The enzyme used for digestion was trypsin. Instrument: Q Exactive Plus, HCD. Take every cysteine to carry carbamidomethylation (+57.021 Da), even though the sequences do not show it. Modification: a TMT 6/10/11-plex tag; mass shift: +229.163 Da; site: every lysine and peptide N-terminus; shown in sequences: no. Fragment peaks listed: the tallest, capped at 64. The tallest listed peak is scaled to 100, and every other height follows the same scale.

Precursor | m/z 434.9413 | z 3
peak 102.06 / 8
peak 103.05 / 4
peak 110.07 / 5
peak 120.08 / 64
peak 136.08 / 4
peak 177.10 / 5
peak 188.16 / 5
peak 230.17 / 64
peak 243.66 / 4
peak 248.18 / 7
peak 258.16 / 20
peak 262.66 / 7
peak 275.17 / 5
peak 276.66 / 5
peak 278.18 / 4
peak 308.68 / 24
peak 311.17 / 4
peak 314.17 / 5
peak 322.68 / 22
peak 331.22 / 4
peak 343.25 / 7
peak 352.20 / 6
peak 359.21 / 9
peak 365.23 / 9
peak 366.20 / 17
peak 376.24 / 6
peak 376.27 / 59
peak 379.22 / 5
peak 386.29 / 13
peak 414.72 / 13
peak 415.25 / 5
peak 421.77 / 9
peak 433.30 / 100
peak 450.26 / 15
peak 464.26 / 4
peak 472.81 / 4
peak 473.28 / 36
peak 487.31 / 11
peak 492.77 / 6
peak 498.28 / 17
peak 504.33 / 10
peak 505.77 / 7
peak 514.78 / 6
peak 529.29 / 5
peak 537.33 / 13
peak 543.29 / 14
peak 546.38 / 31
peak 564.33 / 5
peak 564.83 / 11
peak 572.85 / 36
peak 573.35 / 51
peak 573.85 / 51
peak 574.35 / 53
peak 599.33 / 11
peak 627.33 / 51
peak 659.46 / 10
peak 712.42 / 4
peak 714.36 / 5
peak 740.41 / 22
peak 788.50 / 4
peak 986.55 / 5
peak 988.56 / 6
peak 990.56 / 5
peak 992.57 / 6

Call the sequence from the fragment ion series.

The precursor is at m/z 434.9413, its charge is 3+, and its neutral mass is 1301.802 Da.

y ions in order from the C-terminus, measured from water plus a proton (19.018):
y1 376.27: +357.25 = K(+229.16)
y2 433.30: +57.03 = G
y3 546.38: +113.08 = L/I
y4 659.46: +113.08 = L/I
y5 788.50: +129.04 = E
Final y -> MH+: 514.31 = a gap that fits E + R, or V + W, after taking off the terminal +229.16 (order open)

These steps get as far as (514.31 Da)ELLGK, leaving the gaps open. Any L could be I.

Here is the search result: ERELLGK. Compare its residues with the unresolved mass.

Gap 514.31 -> [+229.1629]-ER (514.307)
Whole peptide: calculated 1301.807 Da, measured 1301.802.

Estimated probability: 99%
Explained peaks: 433.30 (y2); 230.17 (whole tag); 376.27 (y1); 627.33 (b3-NH3); 546.38 (y3); 740.41 (b4-NH3); 322.68 (b3(2+)); 258.16 (b2(2+)); 498.28 (b2-NH3); 659.46 (y4); 359.21 (b1); 102.06 (immonium E); 379.22 (b4(2+)); 314.17 (b3-NH3(2+)); 331.22 (a1); 472.81 (y6(2+)); 788.50 (y5)